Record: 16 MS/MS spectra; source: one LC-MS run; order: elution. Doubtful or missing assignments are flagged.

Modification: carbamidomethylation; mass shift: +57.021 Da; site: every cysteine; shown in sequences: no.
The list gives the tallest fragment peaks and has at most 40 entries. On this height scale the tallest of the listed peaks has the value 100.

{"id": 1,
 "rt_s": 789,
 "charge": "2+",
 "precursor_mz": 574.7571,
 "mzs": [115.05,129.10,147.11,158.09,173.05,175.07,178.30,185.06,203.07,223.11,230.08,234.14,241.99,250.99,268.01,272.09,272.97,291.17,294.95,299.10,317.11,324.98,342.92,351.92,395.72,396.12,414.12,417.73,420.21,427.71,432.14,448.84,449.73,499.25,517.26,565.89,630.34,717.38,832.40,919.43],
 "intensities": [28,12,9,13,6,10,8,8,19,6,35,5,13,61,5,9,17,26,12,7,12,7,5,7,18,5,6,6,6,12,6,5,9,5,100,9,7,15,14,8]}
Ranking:
- GGDSDSIPEGSK, probability 99%
Fragment matches:
ion	m/z
y1	147.11
y2	234.14
y3	291.17
y4	420.21
y5	517.26
y6	630.34
y7	717.38
y8	832.40
y9	919.43
b2	115.05
b3	230.08
b4	317.11
b5	432.14
y1-H2O	129.10
y5-H2O	499.25
b4-H2O	299.10
b5-H2O	414.12
internal GD	173.05
internal DS-CO	175.07
internal DS-H2O	185.06
internal DS	203.07

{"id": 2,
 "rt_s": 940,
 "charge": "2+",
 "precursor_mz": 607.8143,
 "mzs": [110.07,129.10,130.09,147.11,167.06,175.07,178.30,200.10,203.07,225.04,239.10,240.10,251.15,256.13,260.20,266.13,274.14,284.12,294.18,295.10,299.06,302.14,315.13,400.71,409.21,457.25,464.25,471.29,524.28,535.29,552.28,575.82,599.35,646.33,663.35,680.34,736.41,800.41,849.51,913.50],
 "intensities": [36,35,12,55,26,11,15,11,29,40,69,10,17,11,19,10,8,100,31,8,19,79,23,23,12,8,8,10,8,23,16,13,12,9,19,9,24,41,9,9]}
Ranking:
- DSVIHQAGM(+15.99)LK, probability 99%
Fragment matches:
ion	m/z
y1	147.11
y2	260.20
y4	464.25
y5	535.29
y6	663.35
y7	800.41
y7(2+)	400.71
y8	913.50
y8(2+)	457.25
b2	203.07
b3	302.14
b5	552.28
b6	680.34
y1-H2O	129.10
y1-NH3	130.09
y5-CH4SO	471.29
y6-CH4SO	599.35
y6-NH3	646.33
y7-CH4SO	736.41
b3-H2O	284.12
a2	175.07
a3	274.14
a5	524.28
precursor-CH4SO(2+)	575.82
internal QA	200.10
internal IH	251.15
internal HQ	266.13
immonium H	110.07

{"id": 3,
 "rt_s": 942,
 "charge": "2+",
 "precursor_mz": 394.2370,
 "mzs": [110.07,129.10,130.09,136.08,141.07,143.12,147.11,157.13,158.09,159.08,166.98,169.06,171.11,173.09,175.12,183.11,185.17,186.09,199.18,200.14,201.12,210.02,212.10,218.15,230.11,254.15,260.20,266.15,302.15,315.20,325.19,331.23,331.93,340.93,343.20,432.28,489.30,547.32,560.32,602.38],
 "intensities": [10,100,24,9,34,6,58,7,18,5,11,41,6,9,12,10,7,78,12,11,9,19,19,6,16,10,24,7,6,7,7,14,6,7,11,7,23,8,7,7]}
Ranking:
- GQLASLAK, probability 80%
Fragment matches:
ion	m/z
y1	147.11
y2	218.15
y3	331.23
y5	489.30
y6	602.38
b2	186.09
y1-H2O	129.10
y1-NH3	130.09
y2-H2O	200.14
y2-NH3	201.12
b2-NH3	169.06
a2	158.09
internal AS-H2O	141.07
internal AS	159.08
internal ASLA	343.20

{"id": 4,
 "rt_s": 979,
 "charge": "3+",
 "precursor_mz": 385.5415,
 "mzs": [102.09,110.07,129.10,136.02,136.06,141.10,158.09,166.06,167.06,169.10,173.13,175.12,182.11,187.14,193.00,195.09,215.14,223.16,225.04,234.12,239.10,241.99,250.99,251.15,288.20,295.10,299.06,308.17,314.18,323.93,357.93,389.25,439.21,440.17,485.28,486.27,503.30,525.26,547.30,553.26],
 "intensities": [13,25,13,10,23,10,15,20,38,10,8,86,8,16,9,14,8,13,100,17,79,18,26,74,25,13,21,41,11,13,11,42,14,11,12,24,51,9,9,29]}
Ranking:
- LHGMNVNTIR, probability 99%
Fragment matches:
ion	m/z
y1	175.12
y2	288.20
y3	389.25
y4	503.30
b2	251.15
b3	308.17
b4	439.21
b5	553.26
y1-NH3	158.09
y4-H2O	485.28
y4-NH3	486.27
a2	223.16
a5	525.26
internal TI-CO	187.14
internal HG	195.09
internal TI	215.14
internal HGMN	440.17
immonium H	110.07

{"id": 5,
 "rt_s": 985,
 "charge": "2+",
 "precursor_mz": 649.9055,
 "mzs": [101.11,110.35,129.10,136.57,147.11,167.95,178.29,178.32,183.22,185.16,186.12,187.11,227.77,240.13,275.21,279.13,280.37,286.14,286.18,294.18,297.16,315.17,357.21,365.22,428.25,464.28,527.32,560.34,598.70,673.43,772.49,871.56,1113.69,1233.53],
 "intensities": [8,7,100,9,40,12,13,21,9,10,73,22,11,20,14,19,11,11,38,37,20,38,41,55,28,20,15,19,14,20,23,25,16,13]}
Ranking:
- GKEIVVLGVEKK, probability 99%
Fragment matches:
ion	m/z
y1	147.11
y2	275.21
y5	560.34
y6	673.43
y7	772.49
y8	871.56
y10	1113.69
b2	186.12
b3	315.17
b4	428.25
b5	527.32
y1-H2O	129.10
b3-H2O	297.16
internal GVE	286.14
internal VEK	357.21
immonium K	101.11

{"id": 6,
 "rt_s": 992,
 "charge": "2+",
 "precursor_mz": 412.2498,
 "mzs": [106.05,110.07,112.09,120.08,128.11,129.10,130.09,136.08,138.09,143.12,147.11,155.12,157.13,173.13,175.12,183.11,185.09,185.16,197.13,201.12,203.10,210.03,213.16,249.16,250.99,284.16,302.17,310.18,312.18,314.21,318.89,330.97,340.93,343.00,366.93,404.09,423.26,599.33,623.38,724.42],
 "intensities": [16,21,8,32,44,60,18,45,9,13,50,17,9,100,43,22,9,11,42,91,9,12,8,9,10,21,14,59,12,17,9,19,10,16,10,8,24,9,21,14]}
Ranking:
- VTTVLYK, probability 90%
Fragment matches:
ion	m/z
y1	147.11
y2	310.18
y3	423.26
y5	623.38
y6	724.42
b2	201.12
b3	302.17
y1-H2O	129.10
y1-NH3	130.09
b2-H2O	183.11
b3-H2O	284.16
a2	173.13
internal TT-H2O	185.09
internal VL-CO	185.16
internal TT	203.10
internal VL	213.16
internal TVL	314.21
immonium Y	136.08

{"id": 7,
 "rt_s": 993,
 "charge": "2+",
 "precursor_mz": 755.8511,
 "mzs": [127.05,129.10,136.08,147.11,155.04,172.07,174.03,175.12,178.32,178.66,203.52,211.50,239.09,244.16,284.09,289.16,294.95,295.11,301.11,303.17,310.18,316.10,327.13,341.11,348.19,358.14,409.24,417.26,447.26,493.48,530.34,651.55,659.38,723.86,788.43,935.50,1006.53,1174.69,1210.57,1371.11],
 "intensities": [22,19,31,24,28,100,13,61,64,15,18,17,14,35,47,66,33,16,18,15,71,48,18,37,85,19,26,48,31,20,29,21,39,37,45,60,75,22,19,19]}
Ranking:
- GNEGM(+15.99)AFEELKNR, probability 99%
Fragment matches:
ion	m/z
y1	175.12
y2	289.16
y3	417.26
y4	530.34
y5	659.38
y6	788.43
y7	935.50
y8	1006.53
y10	1210.57
b2	172.07
b3	301.11
b4	358.14
b2-NH3	155.04
b3-NH3	284.09
b4-NH3	341.11
precursor-CH4SO(2+)	723.86

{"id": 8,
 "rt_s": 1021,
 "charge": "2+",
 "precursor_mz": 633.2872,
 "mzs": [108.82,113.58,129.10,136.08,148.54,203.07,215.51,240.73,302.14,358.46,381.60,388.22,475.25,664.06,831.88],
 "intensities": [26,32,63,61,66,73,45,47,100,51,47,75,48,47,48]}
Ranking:
- SDVYYYSPSGK, probability 90%
Fragment matches:
ion	m/z
y4	388.22
y5	475.25
b2	203.07
b3	302.14
y1-H2O	129.10
immonium Y	136.08

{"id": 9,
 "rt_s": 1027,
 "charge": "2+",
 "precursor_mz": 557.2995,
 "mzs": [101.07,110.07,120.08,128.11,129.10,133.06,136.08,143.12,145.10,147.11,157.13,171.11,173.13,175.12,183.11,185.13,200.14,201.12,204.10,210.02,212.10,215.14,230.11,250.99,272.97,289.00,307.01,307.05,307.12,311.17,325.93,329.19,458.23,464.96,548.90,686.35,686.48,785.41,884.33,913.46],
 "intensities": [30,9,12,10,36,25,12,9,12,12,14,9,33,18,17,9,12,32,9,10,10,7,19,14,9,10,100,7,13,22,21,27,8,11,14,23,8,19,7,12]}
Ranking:
- VTQVDLEGPR, probability 99%
Fragment matches:
ion	m/z
y1	175.12
y3	329.19
y4	458.23
y6	686.35
y8	913.46
b2	201.12
b7	785.41
b2-H2O	183.11
b3-H2O	311.17
a2	173.13
immonium Q	101.07

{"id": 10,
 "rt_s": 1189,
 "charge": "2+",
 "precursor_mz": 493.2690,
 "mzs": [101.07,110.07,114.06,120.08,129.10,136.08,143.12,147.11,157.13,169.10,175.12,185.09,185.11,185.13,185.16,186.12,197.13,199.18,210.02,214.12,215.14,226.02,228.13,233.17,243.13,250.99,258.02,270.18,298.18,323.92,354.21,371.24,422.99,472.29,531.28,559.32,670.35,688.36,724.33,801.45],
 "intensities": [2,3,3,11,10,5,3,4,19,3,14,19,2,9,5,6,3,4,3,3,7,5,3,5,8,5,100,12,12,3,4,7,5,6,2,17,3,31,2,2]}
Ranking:
- (+42.01)-AAIESTPVR, probability 99%
Fragment matches:
ion	m/z
y1	175.12
y3	371.24
y4	472.29
y5	559.32
y6	688.36
y7	801.45
b1	114.06
b2	185.09
b3	298.18
y3-NH3	354.21
y4-NH3(2+)	228.13
y6-H2O	670.35
a3	270.18

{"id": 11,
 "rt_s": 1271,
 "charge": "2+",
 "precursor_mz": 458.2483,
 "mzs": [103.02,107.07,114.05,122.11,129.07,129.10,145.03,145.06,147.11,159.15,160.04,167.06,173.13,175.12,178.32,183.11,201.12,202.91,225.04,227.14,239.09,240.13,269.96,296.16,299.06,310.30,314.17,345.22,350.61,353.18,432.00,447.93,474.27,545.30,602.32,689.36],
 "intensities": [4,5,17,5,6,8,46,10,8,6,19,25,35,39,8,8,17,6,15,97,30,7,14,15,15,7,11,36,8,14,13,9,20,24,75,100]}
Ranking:
- (+42.01)-ALSGAEGLR, probability 99%
Fragment matches:
ion	m/z
y1	175.12
y3	345.22
y4	474.27
y5	545.30
y6	602.32
y7	689.36
b1	114.05
b2	227.14
b3	314.17
b3-H2O	296.16
b4-H2O	353.18
internal GA	129.07
internal SG	145.06
internal LS-CO	173.13
internal LS-H2O	183.11
internal LS	201.12

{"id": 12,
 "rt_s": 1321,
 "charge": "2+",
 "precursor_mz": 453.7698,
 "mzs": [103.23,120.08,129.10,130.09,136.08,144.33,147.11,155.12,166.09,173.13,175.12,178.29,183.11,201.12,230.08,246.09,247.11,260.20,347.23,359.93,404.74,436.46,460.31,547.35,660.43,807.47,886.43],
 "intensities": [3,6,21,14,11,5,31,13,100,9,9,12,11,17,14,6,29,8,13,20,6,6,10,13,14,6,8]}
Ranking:
- VM(+15.99)ISISLK, probability 99%
Fragment matches:
ion	m/z
y1	147.11
y2	260.20
y3	347.23
y4	460.31
y5	547.35
y6	660.43
y7	807.47
b2	247.11
y1-H2O	129.10
y1-NH3	130.09
b2-CH4SO	183.11

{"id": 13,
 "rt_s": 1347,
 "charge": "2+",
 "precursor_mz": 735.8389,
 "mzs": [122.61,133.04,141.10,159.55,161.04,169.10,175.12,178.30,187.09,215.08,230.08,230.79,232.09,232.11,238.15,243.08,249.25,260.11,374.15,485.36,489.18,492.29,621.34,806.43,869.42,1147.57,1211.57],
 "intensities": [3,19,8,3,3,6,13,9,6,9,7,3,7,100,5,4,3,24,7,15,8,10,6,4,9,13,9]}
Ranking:
- CVNDLTM(+15.99)EGFLR, probability 99%
Fragment matches:
ion	m/z
y1	175.12
y4	492.29
y5	621.34
y7	869.42
y10	1211.57
b2	260.11
b3	374.15
b4	489.18
y10-CH4SO	1147.57
a1	133.04
a2	232.11
internal ND	230.08

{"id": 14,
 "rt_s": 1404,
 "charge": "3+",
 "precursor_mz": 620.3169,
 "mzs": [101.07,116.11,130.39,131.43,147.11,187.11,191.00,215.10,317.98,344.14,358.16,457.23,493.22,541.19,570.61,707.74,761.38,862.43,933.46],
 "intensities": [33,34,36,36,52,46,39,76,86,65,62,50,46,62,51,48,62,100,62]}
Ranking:
- VDELLDQLATGQVDSQK, probability 90%
Fragment matches:
ion	m/z
y1	147.11
y7	761.38
y8	862.43
y9	933.46
b2	215.10
b3	344.14
b4	457.23
a2	187.11
internal DEL	358.16
immonium Q	101.07

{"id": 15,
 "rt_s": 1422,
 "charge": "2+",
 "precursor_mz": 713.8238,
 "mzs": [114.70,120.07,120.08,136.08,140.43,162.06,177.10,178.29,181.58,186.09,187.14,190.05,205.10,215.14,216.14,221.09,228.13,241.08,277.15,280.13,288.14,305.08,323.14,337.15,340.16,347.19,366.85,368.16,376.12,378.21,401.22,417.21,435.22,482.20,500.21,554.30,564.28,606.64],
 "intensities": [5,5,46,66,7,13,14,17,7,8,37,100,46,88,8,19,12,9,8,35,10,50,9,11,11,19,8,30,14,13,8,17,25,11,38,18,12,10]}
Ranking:
- (+42.01)-M(+15.99)DASEVEFLAEK, probability 90%
Fragment matches:
ion	m/z
y3	347.19
b1	190.05
b2	305.08
b3	376.12
b2-CH4SO	241.08
a1	162.06
immonium F	120.08

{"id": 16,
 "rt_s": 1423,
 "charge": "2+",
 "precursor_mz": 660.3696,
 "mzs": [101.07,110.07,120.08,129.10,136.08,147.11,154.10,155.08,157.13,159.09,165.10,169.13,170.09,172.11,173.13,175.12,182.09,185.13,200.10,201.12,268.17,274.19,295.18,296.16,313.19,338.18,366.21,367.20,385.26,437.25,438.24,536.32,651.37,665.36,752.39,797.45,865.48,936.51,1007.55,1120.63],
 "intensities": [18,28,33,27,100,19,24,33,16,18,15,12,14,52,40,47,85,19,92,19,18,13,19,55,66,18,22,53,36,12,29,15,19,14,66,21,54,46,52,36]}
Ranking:
- QAIAAISEITFR, probability 99%
Fragment matches:
ion	m/z
y1	175.12
y4	536.32
y5	665.36
y6	752.39
y7	865.48
y8	936.51
y9	1007.55
y10	1120.63
b2	200.10
b3	313.19
b2-H2O	182.09
b3-H2O	295.18
b3-NH3	296.16
b4-H2O	366.21
b4-NH3	367.20
b5-H2O	437.25
b5-NH3	438.24
a1	101.07
a2	172.11
precursor-H2O(2+)	651.37
internal AI-CO	157.13
internal IS-CO	173.13
internal AI	185.13
internal IS	201.12
immonium F	120.08

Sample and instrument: This one is from Xenopus laevis. Experimental condition: material: egg extract replicating chromatin; fraction: band 10. The proteins were cleaved with trypsin. Instrument = Orbitrap Fusion Lumos.